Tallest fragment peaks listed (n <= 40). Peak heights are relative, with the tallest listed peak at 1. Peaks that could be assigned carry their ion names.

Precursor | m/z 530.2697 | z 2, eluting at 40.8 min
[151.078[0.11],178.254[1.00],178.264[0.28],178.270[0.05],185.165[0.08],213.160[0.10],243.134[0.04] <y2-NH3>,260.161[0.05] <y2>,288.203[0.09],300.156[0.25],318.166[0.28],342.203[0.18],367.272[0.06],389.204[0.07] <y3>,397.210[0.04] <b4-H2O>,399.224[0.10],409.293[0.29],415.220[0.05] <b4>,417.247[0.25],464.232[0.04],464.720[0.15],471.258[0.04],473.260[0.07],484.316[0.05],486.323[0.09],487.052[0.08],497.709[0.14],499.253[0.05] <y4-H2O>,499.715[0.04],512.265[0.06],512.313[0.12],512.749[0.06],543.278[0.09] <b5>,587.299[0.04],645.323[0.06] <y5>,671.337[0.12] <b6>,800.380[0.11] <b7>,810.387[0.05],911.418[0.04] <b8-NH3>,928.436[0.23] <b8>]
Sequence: ALTEQQEQL - very high
PTMs: none
Explained intensity: 19%
Bond coverage: 5 of 8
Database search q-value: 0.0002
Protein match: RAS protein activator like-3 (RASAL3, Q86YV0)
Residues: 921-929
Species: Homo sapiens
Neutral mass: 1058.525 Da

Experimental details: Source organism: Homo sapiens. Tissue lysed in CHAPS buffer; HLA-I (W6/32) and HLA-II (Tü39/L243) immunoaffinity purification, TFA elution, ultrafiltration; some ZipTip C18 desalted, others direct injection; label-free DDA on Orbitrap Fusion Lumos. Sample details: material: brain tumor tissue; clinical group: medulloblastoma; extract: HLA class I immunoprecipitation (W6/32). Protease treatment was omitted before the peptides were measured. How were the spectra acquired? On Orbitrap Fusion Lumos, using CID.